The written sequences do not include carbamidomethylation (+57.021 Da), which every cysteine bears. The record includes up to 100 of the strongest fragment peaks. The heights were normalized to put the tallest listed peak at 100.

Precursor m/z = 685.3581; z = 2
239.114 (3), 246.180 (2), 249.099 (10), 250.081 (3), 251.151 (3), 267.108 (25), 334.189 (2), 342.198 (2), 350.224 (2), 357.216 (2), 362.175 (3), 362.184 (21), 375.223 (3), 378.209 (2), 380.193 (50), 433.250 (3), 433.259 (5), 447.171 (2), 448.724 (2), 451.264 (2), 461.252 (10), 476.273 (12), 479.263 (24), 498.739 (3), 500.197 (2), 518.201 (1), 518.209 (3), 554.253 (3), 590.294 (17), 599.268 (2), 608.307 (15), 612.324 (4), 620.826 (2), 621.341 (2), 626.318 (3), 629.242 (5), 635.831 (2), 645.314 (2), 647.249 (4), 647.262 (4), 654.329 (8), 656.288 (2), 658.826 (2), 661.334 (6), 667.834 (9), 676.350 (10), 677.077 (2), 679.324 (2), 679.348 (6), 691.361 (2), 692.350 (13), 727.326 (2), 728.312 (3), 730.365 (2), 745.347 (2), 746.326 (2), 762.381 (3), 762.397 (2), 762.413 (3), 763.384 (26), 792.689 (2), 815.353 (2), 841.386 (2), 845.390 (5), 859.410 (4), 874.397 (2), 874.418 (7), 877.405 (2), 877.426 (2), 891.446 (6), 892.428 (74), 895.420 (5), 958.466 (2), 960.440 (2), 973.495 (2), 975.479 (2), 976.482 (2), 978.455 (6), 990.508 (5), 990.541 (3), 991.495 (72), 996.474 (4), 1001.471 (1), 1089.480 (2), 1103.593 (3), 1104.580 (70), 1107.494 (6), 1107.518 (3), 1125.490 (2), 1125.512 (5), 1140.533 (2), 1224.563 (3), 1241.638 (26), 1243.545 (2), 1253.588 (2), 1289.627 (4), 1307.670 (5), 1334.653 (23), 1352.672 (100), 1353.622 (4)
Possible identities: {"EHLVEATNTEVK": "very high"}
Modifications: none; Calculated monoisotopic mass: 1368.6885 Da; Matched intensity: 32%; Bond coverage: 9 of 11; Precursor neutral mass: 1368.702 Da
What each peak is: 246.18 -> y2, 375.22 -> y3, 476.27 -> y4, 691.36 -> y6, 762.40 -> y7, 891.45 -> y8, 990.51 -> y9, 1103.59 -> y10, 620.83 -> y11^2, 267.11 -> b2, 380.19 -> b3, 479.26 -> b4, 608.31 -> b5, 679.35 -> b6, 357.22 -> y3-H2O, 874.42 -> y8-NH3, 973.50 -> y9-NH3, 612.32 -> y11-NH3^2, 249.10 -> b2-H2O, 362.18 -> b3-H2O, 461.25 -> b4-H2O, 590.29 -> b5-H2O, 661.33 -> b6-H2O, 762.38 -> b7-H2O, 877.41 -> b8-NH3, 978.46 -> b9-NH3, 1107.49 -> b10-NH3, 554.25 -> b10-NH3^2, 239.11 -> a2, 451.26 -> a4, 676.35 -> prec-H2O^2

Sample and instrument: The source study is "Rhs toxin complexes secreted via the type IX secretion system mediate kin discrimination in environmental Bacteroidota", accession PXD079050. Species: Chryseobacterium nematophagum. Sample details: material: culture supernatant (secreted proteins); genotype: wild type; time: overnight culture; extract: TCA precipitation. Proteins were proteolysed with trypsin. What were the spectra measured on? timsTOF HT.